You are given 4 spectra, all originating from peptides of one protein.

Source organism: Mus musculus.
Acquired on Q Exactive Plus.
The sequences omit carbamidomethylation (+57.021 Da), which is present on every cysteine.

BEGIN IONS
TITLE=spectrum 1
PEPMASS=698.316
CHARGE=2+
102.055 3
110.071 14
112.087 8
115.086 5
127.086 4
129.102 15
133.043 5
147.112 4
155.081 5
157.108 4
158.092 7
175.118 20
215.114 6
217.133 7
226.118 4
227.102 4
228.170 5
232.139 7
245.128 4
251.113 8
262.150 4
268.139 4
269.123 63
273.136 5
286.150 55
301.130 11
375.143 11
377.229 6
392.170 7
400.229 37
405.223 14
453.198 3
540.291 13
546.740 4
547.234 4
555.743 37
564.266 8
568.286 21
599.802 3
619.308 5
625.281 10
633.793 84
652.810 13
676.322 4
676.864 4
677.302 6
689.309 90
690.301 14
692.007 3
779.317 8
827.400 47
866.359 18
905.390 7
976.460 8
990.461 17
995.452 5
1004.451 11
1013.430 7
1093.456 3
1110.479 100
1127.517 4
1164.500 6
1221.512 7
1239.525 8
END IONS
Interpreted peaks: 102.06 = a1, 112.09 = immonium R-NH3, 133.04 = immonium C(cam), 157.11 = y1-H2O, 158.09 = y1-NH3, 175.12 = y1, 215.11 = y2-NH3, 217.13 = internal PF-CO, 232.14 = y2, 245.13 = internal PF, 268.14 = b2-H2O, 269.12 = b2-NH3, 286.15 = b2, 375.14 = y3-NH3, 392.17 = y3, 453.20 = b7++, 546.74 = y9-H2O++, 547.23 = y9-NH3++, 555.74 = y9++, 625.28 = y10-NH3++, 633.79 = y10++, 689.31 = p-H2O++, 866.36 = y7, 905.39 = b7, 976.46 = a8, 1004.45 = b8, 1013.43 = y8, 1093.46 = y9-NH3, 1110.48 = y9, 1221.51 = b10
Candidates:
#1 ERPFSCQVCGR | high

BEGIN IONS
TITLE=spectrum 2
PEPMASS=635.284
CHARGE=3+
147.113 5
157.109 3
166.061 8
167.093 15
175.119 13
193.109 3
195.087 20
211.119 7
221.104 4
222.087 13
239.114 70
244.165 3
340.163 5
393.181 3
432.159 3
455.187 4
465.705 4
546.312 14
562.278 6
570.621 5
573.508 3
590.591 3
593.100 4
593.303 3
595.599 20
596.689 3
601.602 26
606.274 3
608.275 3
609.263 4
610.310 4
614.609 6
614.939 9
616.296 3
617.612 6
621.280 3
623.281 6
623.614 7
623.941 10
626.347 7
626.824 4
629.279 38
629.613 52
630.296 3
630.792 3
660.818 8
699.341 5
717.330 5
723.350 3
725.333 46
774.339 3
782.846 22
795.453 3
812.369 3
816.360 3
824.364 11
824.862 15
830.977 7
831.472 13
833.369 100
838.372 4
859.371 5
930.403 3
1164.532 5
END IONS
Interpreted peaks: 157.11 = y1-H2O, 175.12 = y1, 211.12 = a2, 221.10 = b2-H2O, 239.11 = b2, 340.16 = b3, 455.19 = b4, 465.71 = y7++, 562.28 = y4, 601.60 = y14+++, 629.28 = p-H2O+++, 629.61 = p-NH3+++, 660.82 = y10++, 699.34 = y5, 725.33 = y11++, 774.34 = y12-NH3++, 782.85 = y12++, 824.36 = y13-H2O++, 824.86 = y13-NH3++, 833.37 = y13++, 859.37 = y6, 930.40 = y7
Candidates:
#1 THTDERPHACHLCNR | high

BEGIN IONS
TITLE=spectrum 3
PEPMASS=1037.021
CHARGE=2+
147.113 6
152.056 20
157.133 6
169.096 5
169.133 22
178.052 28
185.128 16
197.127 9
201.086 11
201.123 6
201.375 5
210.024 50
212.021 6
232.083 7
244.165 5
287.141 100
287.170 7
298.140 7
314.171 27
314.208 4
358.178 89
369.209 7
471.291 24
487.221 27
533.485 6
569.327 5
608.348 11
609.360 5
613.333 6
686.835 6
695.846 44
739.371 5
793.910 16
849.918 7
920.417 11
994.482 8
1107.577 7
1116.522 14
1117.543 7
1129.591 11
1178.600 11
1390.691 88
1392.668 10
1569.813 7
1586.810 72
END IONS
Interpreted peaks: 147.11 = y1, 157.13 = internal LA-CO, 169.13 = internal PV-CO, 185.13 = internal LA, 197.13 = internal PV, 201.09 = internal AE, 287.14 = b2, 298.14 = internal AEP, 314.17 = internal LAE, 358.18 = b3, 471.29 = y5, 487.22 = b4, 608.35 = y6, 609.36 = y6 isotope, 686.84 = y13-H2O++, 695.85 = y13++, 793.91 = y15++, 849.92 = y16-NH3++, 994.48 = y9, 1107.58 = y10, 1178.60 = y11, 1390.69 = y13, 1586.81 = y15
Candidates:
#1 [Acetyl]-MLAEPVPDALEQEHPGAVK | high

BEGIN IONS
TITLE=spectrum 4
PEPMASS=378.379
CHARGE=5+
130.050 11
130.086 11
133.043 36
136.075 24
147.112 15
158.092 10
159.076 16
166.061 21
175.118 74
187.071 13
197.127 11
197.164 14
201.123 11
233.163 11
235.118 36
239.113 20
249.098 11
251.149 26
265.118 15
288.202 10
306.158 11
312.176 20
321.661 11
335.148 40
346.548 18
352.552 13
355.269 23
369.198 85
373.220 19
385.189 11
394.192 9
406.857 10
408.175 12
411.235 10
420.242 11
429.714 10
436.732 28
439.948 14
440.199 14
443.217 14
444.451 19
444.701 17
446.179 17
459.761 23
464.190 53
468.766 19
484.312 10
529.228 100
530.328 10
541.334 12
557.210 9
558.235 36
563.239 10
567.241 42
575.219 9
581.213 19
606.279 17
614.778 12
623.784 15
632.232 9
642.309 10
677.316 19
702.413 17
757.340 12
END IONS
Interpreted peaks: 133.04 = immonium C(cam), 158.09 = y1-NH3, 175.12 = y1, 251.15 = b2, 265.12 = y4++, 306.16 = internal PHA, 312.18 = y2, 321.66 = y5++, 369.20 = y3, 408.18 = y10+++, 529.23 = y4, 563.24 = y9++, 581.21 = internal PHACD, 614.78 = b11-H2O++, 623.78 = b11++, 642.31 = y5, 757.34 = y6
Candidates:
#1 IHTGEKPHACDICGHR | high

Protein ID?
Zinc finger and SCAN domain-containing protein 10 (Zscan10, Q3URR7).

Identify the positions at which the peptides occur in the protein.
MLAEPVPDALEQEHPGAVK (1-19), THTDERPHACHLCNR (399-413), ERPFSCQVCGR (550-560), IHTGEKPHACDICGHR (658-673).

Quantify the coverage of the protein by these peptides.
Sequence coverage: 61/782 residues, 8%.